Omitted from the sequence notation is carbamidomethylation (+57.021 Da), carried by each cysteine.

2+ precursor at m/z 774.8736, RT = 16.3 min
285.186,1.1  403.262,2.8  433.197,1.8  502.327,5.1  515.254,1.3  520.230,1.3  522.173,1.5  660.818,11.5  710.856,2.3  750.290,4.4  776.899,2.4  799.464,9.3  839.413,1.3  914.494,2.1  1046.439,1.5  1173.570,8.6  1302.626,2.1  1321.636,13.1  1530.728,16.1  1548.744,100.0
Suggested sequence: EVFGSDDPAEVQKK
Confidence: very high, 99%
Other candidates: n/a
Formula: C67H105N17O25 | Calculated monoisotopic mass: 1547.7468 Da | Precursor error: -9.1 ppm | Cleavages seen: 8 of 13 | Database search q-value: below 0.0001 | Residues whose order the peaks leave open: E1-V2, P8-E10, Q12-K14
Matched peaks:
403.262	y3
433.197	b4
502.327	y4
515.254	y9^2+
520.230	b5
660.818	y12^2+
750.290	b7
799.464	y7
914.494	y8
1173.570	y11
1302.626	y12-H2O
1548.744	precursor

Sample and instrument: The proteins had been digested by trypsin.